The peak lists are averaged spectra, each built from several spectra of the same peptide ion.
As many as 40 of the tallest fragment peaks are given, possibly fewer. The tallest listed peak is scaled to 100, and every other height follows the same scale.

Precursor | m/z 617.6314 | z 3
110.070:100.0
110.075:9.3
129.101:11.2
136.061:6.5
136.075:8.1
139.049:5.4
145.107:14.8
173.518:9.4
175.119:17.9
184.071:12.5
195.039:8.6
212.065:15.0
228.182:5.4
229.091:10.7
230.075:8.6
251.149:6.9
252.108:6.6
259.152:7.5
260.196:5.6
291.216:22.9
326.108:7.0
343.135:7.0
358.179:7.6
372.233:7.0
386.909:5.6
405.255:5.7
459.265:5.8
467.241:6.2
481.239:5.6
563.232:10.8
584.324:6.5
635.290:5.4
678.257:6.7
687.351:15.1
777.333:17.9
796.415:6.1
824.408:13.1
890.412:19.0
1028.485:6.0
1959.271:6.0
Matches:
1. [iTRAQ4plex]-SINNNHHLVDC[Carbamidomethyl]NNR (0.99)
Elemental formula: C71[13C]3H119N28[15N]O25S | Share of listed intensity explained: 57% | Bonds covered: 8 of 13 | Order not shown by the fragments: S1-N3, C11-N13
Explained peaks: 110.070 = imm. H; 145.107 = whole tag; 175.119 = y1; 229.091 = int. NN; 251.149 = int. HL; 252.108 = int. NH; 343.135 = int. NNN; 459.265 = b3; 481.239 = b7^2+; 563.232 = y4; 678.257 = y5; 687.351 = b5; 777.333 = y6; 796.415 = a6; 824.408 = b6; 890.412 = y7

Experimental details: Organism(s): Plasmodium falciparum. The peptide ions were fragmented by HCD.